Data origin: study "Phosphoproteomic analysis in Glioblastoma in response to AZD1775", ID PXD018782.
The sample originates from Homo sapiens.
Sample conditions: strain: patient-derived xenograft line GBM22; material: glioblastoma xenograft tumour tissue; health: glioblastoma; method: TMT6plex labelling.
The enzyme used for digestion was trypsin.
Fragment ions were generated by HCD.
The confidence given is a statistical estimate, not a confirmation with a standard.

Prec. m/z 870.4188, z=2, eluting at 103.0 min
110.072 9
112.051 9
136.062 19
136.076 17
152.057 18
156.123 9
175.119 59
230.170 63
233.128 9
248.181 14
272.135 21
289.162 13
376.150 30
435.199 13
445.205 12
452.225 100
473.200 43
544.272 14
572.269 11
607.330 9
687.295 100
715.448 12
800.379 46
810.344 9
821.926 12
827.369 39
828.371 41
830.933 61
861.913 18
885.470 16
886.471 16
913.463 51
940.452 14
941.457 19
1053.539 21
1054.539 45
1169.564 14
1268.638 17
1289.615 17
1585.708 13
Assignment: [TMT6plex]-Y[Phospho]VDILPYDYNR - very high
Elemental formula: C75[13C]4H116N16[15N]O25P
Cleavages seen: 8 of 10
Order not shown by the fragments: P6-D8
Assignments:
110.072 9 ?
112.051 9 ?
136.062 19 ?
136.076 17 imm. Y
152.057 18 ?
156.123 9 ?
175.119 59 y1
230.170 63 cleaved tag
233.128 9 ?
248.181 14 ?
272.135 21 y2-NH3
289.162 13 y2
376.150 30 int PYD
435.199 13 y3-NH3
445.205 12 a1
452.225 100 y3
473.200 43 b1
544.272 14 a2
572.269 11 b2
607.330 9 ?
687.295 100 b3
715.448 12 ?
800.379 46 b4
810.344 9 y6-NH3
821.926 12 ?
827.369 39 y6
828.371 41 y6 13C
830.933 61 ?
861.913 18 ?
885.470 16 a5
886.471 16 a5 13C
913.463 51 b5
940.452 14 y7
941.457 19 ?
1053.539 21 y8
1054.539 45 ?
1169.564 14 ?
1268.638 17 ?
1289.615 17 ?
1585.708 13 ?